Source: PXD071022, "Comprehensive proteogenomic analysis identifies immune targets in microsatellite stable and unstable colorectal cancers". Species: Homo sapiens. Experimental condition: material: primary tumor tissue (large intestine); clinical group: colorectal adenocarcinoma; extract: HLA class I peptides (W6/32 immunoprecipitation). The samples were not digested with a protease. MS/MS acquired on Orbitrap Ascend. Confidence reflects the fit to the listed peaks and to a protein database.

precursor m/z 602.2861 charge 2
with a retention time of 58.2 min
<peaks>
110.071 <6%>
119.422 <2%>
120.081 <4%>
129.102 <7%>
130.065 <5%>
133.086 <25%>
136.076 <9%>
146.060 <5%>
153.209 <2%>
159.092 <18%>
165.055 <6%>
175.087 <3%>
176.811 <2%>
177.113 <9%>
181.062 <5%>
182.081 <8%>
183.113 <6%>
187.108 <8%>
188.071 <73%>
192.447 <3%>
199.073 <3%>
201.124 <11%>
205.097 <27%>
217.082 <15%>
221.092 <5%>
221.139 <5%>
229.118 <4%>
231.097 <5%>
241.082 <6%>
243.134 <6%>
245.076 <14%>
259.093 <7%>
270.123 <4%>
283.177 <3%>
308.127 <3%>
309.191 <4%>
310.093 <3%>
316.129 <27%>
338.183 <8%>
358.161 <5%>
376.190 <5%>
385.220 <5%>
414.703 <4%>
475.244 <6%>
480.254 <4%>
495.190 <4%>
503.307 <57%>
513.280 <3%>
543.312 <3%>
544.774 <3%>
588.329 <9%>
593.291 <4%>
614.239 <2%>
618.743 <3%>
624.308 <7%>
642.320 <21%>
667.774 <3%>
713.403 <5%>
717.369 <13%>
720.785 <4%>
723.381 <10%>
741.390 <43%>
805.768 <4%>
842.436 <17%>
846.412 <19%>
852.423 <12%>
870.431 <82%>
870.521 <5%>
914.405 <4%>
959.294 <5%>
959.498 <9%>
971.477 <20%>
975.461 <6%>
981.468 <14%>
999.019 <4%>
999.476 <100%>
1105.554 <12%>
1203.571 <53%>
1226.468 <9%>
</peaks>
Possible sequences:
1. EVRQEVEEW	99%
Modifications: none
Molecular formula: C52H78N14O19
Mass error: +0.7 ppm
Explained intensity: 52%
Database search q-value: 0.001
Protein match: Bifunctional methylenetetrahydrofolate dehydrogenase/cyclohydrolase, mitochondrial (MTHFD2, P13995)
Location: 52-60
Order not fixed by the main ion series: E1-V2
Matched peaks: 999.476 is b8 | 870.431 is b7 | 1203.571 is p | 741.390 is b6 | 316.129 is y2-H2O | 205.097 is y1 | 642.320 is b5 | 971.477 is a8 | 159.092 is imm W | 842.436 is a7 | 981.468 is b8-H2O | 852.423 is b7-H2O | 201.124 is a2 | 723.381 is b6-H2O | 259.093 is internal EE | 624.308 is b5-H2O | 975.461 is y7 | 241.082 is internal EE-H2O | 231.097 is internal EE-CO | 358.161 is internal EVE | 385.220 is b3 | 229.118 is b2 | 513.280 is b4